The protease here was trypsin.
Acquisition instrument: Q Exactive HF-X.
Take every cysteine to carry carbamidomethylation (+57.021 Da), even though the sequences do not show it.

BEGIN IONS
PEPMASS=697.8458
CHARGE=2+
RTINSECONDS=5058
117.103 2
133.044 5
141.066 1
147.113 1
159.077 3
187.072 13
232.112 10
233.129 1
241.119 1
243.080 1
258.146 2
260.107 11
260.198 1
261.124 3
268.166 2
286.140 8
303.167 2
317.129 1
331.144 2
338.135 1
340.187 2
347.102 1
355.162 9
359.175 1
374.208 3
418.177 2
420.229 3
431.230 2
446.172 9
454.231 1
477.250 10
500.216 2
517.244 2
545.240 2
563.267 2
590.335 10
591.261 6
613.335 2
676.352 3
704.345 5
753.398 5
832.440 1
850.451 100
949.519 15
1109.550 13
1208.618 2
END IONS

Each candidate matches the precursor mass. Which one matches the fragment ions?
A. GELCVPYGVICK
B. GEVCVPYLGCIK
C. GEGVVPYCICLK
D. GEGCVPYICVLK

Option B. How many b and y ions match? 4 for A, 14 for B, 5 for C and 4 for D.

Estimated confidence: 0.99
Fragment assignments:
147.11  y1
260.20  y2
420.23  y3
477.25  y4
590.34  y5
753.40  y6
850.45  y7
949.52  y8
1109.55  y9
1208.62  y10
187.07  b2
286.14  b3
446.17  b4
545.24  b5
159.08  a2
258.15  a3
418.18  a4
517.24  a5
232.11  int(VC-CO)
233.13  int(PY-CO)
260.11  int(VC)
261.12  int(PY)
331.14  int(LGC)
359.18  int(VCV)
374.21  int(PYL)
431.23  int(PYLG)
591.26  int(PYLGC)
704.35  int(PYLGCI)
133.04  C(cam) immonium